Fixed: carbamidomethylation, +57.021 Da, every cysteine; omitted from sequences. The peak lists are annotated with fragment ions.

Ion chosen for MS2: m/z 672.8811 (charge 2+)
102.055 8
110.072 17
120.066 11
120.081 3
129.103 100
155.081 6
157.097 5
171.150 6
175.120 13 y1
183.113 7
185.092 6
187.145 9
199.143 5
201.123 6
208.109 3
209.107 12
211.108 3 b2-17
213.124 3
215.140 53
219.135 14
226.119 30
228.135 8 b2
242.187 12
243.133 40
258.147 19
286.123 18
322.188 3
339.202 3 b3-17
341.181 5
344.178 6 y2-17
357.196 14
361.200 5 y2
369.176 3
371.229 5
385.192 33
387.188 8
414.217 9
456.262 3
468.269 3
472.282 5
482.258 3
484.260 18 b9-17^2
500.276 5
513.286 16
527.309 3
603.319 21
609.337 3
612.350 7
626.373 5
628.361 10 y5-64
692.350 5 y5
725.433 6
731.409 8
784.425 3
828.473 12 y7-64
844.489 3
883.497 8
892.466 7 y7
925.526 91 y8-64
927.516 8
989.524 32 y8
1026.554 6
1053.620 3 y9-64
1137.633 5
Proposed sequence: LNKPSIALM(+15.99)WR
Match confidence: very likely
Modifications: oxidation on M9 | Chemical formula: C61H101N17O15S | Precursor error: +6.9 ppm | Matched intensity: 27% | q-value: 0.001 | Source protein: 6-phosphogluconate dehydrogenase, decarboxylating (ppm-2, Q7SFZ4) | Protein's organism: Neurospora crassa | Observed mass: 1343.748 Da

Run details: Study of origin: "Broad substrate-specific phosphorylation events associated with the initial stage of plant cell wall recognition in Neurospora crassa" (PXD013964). This one is from Neurospora crassa. The sample: strain: FGSC 2489; genotype: wild type; medium: Vogel's salts, pre-grown on 2% sucrose; treatment: D-xylose; dose: 2 mM; time: 2 minute. Digestion was done with trypsin. For these measurements the instrument was Q Exactive.